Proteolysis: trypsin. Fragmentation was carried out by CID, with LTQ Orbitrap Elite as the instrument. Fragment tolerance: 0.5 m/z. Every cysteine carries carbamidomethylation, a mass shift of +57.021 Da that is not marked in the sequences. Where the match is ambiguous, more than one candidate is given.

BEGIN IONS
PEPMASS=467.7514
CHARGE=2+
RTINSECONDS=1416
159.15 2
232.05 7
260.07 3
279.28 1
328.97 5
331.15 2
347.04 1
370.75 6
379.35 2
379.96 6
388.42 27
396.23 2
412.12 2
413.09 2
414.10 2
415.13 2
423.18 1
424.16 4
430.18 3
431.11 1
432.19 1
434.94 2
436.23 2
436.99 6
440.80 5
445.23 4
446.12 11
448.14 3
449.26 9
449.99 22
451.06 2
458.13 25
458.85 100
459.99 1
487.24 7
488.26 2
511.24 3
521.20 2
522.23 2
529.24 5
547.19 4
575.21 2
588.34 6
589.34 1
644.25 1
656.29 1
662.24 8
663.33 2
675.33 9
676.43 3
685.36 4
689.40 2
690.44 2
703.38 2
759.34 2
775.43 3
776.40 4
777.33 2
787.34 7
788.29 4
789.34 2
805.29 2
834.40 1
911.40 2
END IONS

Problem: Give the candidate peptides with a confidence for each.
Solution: TGTSTVGVGR, 99%

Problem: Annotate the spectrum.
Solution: 260.07 -> b3 | 331.15 -> y3 | 388.42 -> y8(2+) or y4 | 430.18 -> b5-H2O | 448.14 -> b5 | 458.85 -> precursor-H2O(2+) | 487.24 -> y5 | 488.26 -> y5 M+1 | 529.24 -> b6-H2O | 547.19 -> b6 | 588.34 -> y6 | 589.34 -> y6 M+1 | 675.33 -> y7 | 676.43 -> y7 M+1 | 685.36 -> b8-H2O | 776.40 -> y8 | 777.33 -> y8 M+1

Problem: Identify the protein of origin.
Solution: Neutral metalloproteinase (HNR31_000623, A0A7V9Z4I5), residues 236 to 245.